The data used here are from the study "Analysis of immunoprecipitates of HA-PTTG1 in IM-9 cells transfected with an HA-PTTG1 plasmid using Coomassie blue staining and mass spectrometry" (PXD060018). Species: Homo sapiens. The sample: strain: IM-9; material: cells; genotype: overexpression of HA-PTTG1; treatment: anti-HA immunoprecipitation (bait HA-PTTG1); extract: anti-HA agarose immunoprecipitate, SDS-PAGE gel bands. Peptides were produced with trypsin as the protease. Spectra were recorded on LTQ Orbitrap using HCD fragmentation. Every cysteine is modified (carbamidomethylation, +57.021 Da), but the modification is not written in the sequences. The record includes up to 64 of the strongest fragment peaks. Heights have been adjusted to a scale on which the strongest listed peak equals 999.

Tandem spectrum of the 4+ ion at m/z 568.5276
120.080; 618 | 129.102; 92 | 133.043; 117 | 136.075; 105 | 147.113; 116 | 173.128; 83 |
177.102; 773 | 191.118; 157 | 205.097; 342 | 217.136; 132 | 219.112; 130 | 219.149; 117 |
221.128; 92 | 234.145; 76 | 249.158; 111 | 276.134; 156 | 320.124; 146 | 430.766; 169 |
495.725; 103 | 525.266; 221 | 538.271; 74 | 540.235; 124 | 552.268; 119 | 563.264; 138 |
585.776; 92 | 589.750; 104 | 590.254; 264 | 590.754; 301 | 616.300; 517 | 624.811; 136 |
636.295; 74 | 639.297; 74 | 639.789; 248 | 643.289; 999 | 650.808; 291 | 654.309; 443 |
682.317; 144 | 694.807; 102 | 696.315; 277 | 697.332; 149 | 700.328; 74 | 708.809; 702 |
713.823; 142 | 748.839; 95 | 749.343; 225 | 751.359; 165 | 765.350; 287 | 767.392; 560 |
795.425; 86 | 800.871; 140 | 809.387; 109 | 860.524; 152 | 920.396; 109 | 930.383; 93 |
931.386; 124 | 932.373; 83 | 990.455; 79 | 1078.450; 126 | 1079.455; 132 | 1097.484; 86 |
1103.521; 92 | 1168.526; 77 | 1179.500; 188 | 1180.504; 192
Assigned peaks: 147.113 y1 +K, 234.145 y2 +S, 525.266 y4 +YQ, 654.309 y5 +E, 767.392 y6 +L, 990.455 b8, 495.725 b8++, 1103.521 b9 +I, 552.268 b9++, 616.300 b10++ +Q, 696.315 b11++ +C, 129.102 y1-H2O, 636.295 y5-H2O, 217.136 a2, 133.043 Imm-C(cam), 136.075 Imm-Y
ID: MLDENHHLIQCILEYQSK (0.99)
PTMs: only the fixed ones
Elemental formula: C98H155N27O31S2
Backbone bonds with an ion: 9 of 17
From protein: Calcium-responsive transactivator (SS18L1, O75177)
Position in protein: 24-41
Precursor neutral mass: 2270.081 Da
Residues whose order the peaks leave open: M1-L8, Y15-Q16
Another precursor seems to contribute: GFAFVTFDDHDSVDK [z=3] - 205.097 b2, 276.134 b3, 563.264 y5, 700.328 y6, 930.383 y8